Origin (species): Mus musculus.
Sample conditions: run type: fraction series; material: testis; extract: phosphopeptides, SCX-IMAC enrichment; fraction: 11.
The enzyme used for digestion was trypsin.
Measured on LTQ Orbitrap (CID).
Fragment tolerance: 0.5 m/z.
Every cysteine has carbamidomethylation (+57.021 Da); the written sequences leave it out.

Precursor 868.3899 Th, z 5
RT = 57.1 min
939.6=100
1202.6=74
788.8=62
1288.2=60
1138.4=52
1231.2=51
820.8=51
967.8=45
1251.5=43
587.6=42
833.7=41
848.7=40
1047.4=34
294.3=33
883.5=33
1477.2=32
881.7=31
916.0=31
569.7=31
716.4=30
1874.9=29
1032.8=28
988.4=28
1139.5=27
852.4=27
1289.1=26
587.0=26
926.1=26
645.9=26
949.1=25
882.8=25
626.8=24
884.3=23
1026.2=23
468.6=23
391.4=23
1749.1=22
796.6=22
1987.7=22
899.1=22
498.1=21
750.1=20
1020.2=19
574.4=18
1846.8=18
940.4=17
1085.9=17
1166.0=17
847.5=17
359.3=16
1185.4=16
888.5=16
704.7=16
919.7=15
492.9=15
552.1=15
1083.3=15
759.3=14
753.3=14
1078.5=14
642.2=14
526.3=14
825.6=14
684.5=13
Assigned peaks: 391.4: y3 +ESR, 587.6: y5 +PV, 294.3: y5(2+), 716.4: y6 +E, 919.7: y15(2+), 1202.6: y20(2+), 1231.2: y21(2+) +G, 574.4: b5, 833.7: b15(2+), 939.6: b17(2+) +VL, 1138.4: b21(2+), 1251.5: b23(2+) +PE, 1047.4: y18-98(2+), 848.7: precursor-98(5+)
Top candidate: AFQKVPELLGPEDQLVLGPDQPEDEVGES(+79.97)S(+79.97)EEEPVESR
Est. probability: 90%
Formula: C180H283N45O75P2 | Calculated mass: 4336.9189 Da | Mass error: -1.3 ppm | Protein: Caveolae-associated protein 3 (Cavin3, Q91VJ2) | Residues: 137-174 | Protein's organism: Mus musculus